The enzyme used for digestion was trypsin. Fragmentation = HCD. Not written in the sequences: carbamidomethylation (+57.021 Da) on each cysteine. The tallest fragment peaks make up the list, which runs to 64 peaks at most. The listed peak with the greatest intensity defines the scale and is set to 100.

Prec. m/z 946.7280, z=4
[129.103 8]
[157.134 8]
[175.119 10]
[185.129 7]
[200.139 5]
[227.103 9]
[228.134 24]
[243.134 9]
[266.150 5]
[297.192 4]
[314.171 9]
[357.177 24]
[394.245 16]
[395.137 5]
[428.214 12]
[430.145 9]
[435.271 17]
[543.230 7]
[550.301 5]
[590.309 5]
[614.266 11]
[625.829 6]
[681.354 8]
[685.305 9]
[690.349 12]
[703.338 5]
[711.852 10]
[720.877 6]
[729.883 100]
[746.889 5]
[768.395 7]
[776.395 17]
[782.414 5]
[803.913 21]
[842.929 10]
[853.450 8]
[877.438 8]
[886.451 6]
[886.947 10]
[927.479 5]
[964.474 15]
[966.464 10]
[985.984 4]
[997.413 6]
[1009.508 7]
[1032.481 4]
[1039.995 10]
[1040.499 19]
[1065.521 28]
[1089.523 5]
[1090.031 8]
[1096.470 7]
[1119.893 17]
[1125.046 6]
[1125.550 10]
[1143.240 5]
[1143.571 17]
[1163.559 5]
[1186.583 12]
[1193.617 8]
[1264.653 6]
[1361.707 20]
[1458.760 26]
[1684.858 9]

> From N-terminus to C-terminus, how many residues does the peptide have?
33 residues in total.

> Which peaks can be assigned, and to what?
y1 +R	175.119
y3 +FI	435.271
y4 +D	550.301
y6 +PE	776.395
y7 +T	877.438
y8 +S	964.474
y9 +T	1065.521
y10 +K	1193.617
y11 +A	1264.653
y12 +P	1361.707
y12(2+)	681.354
y13 +P	1458.760
y13(2+)	729.883
y15 +PE	1684.858
y15(2+)	842.929
y16(2+) +S	886.451
y17(2+) +C	966.464
y18(2+) +F	1039.995
y19(2+) +V	1089.523
y20(2+) +A	1125.046
y30(3+)	1143.240
b2 +[+43.0058]-AL	228.134
b3 +E	357.177
b4 +A	428.214
b12(2+)	711.852
b13(2+) +L	768.395
b14(2+) +A	803.913
b15(2+) +V	853.450
b20(2+)	1163.559
y13-H2O(2+)	720.877
b12-NH3(2+)	703.338
b19-H2O(2+)	1090.031
a2	200.139
int(LA-CO)	157.134
int(LA)	185.129
int(PE)	227.103
int(LE)	243.134
int(PPA)	266.150
int(PAK)	297.192
int(LEA)	314.171
int(PPAK)	394.245
int(FCS)	395.137
y16(2+)+i	886.947
y18(2+)+i	1040.499
y20(2+)+i	1125.550
y30(3+)+i	1143.571

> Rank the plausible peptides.
1) [+43.0058]-ALEATTEHIRQELAVFCSPEPPAKTSTPEDFIR | very strong, 99%

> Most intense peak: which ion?
Peak at m/z 729.883, assigned y13(2+): the last 13 residues (PPAKTSTPEDFIR), charge 2+.